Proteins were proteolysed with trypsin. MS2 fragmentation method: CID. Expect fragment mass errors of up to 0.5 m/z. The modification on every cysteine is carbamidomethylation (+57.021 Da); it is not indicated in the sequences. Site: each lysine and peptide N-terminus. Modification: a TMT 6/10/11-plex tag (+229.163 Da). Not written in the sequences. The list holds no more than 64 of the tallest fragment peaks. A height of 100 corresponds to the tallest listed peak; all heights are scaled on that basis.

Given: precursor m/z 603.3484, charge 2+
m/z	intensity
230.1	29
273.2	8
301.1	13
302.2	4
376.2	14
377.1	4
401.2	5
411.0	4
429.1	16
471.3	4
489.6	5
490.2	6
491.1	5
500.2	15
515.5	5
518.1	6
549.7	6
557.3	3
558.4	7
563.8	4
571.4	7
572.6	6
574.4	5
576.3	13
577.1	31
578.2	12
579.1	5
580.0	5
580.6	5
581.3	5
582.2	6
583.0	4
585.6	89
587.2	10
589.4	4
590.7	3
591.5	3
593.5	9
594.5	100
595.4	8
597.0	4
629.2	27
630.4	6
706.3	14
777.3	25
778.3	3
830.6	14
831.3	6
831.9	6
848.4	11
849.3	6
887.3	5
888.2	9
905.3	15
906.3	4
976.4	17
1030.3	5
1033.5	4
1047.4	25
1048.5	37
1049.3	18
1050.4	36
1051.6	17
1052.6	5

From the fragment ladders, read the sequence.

A precursor at m/z 603.3484 with charge 2+ means a neutral mass of 1204.682 Da.

Starting from water plus a proton (19.018), the y series reads from the C-terminus:
y1 376.2: +357.2 = K(+229.16)
y2 490.2: +114.0 = N
y3 577.1: +86.9 = S
y4 706.3: +129.2 = E
y5 777.3: +71.0 = A
y6 905.3: +128.0 = Q
What remains between the final y ion and the whole peptide (MH+)? 300.4 = A with the terminal +229.16

b ladder from the N-terminus, baseline proton = 1.007:
b1 301.1: +300.1 = A with the terminal +229.16
b2 429.1: +128.0 = Q
b3 500.2: +71.1 = A
b4 629.2: +129.0 = E
Going from the last b ion to the whole peptide (MH+ minus water): 558.5 = a gap that this step does not resolve

The match is the peptide AQAESNK. Its calculated mass is 1204.682 Da.

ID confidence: very strong
Ion assignments: a1+ 273.2 | b1+ 301.1 | y1+ 376.2 | y1+ M+1 377.1 | a2+ 401.2 | b2+ 429.1 | y2+ 490.2 | b3+ 500.2 | y3+ 577.1 | y3+ M+1 578.2 | prec-H2O++ 594.5 | b4+ 629.2 | b4+ M+1 630.4 | y4+ 706.3 | y5+ 777.3 | y5+ M+1 778.3 | y6-H2O+ 887.3 | y6+ 905.3 | y6+ M+1 906.3